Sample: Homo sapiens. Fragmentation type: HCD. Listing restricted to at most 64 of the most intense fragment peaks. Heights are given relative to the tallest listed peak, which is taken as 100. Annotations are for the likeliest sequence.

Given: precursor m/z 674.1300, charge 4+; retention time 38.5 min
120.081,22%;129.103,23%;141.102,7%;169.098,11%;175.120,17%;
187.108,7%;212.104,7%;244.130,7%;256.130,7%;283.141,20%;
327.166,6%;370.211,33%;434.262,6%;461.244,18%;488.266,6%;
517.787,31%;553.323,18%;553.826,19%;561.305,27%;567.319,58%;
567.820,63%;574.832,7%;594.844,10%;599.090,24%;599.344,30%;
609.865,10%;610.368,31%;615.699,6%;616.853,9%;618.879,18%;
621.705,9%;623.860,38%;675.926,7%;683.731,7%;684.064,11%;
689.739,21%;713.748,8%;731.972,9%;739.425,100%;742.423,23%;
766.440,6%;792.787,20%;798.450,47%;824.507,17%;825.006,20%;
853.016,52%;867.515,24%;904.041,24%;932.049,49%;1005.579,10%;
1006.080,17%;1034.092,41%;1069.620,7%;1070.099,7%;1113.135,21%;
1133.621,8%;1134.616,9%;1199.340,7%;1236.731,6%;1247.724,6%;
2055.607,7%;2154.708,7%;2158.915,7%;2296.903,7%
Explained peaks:
175.120: y1
739.425: y7
370.211: y7++
867.515: y8
434.262: y8++
1236.731: y11
618.879: y11++
731.972: y13++
824.507: y15++
853.016: y16++
932.049: y18++
621.705: y18+++
1005.579: y19++
1034.092: y20++
689.739: y20+++
1069.620: y21++
1113.135: y22++
742.423: y22+++
798.450: y24+++
599.090: y24++++
187.108: b2
610.368: y11-NH3++
169.098: b2-H2O
283.141: b3-H2O
212.104: int. NP
256.130: int. PAS
327.166: int. PASA
120.081: Imm-F
599.344: y24++++ M+1
825.006: y15++ M+1
1006.080: y19++ M+1
Peptide candidates:
#1 VSNPASAGFGTGGQLLQLKKPPAGNKR [0.99]
Mass error: +5.0 ppm
Species: Homo sapiens
Precursor neutral mass: 2692.491 Da